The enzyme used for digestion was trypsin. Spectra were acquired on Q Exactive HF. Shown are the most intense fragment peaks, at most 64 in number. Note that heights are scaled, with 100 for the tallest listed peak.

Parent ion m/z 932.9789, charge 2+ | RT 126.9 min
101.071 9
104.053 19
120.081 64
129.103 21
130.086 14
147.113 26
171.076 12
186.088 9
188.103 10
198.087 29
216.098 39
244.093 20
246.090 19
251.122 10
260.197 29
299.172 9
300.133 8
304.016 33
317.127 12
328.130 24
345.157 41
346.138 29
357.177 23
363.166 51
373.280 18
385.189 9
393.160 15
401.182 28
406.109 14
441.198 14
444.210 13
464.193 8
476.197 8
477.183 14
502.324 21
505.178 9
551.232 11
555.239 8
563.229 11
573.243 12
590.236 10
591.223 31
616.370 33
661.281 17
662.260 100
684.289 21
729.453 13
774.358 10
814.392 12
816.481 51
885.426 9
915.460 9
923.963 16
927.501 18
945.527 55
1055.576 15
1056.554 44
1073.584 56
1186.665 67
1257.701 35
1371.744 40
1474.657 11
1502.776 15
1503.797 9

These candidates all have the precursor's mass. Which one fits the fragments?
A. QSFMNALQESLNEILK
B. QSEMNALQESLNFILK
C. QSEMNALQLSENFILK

The answer is A. b and y ions matched in the spectrum: 15 for A, 5 for B and 5 for C.

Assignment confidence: 99%
Peak assignments:
147.113,y1
260.197,y2
373.280,y3
502.324,y4
616.370,y5
729.453,y6
816.481,y7
945.527,y8
1073.584,y9
1186.665,y10
1257.701,y11
1371.744,y12
1502.776,y13
216.098,b2
363.166,b3
129.103,y1-H2O
130.086,y1-NH3
1055.576,y9-H2O
1056.554,y9-NH3
198.087,b2-H2O
345.157,b3-H2O
346.138,b3-NH3
476.197,b4-H2O
477.183,b4-NH3
590.236,b5-H2O
591.223,b5-NH3
661.281,b6-H2O
662.260,b6-NH3
774.358,b7-H2O
1474.657,b13-H2O
101.071,a1
188.103,a2
923.963,precursor-H2O²⁺
186.088,int(NA)
244.093,int(NE)
246.090,int(MN)
299.172,int(NAL)
317.127,int(MNA)
357.177,int(LNE)
393.160,int(FMN)
444.210,int(ESLN)
464.193,int(FMNA)
104.053,immonium M
120.081,immonium F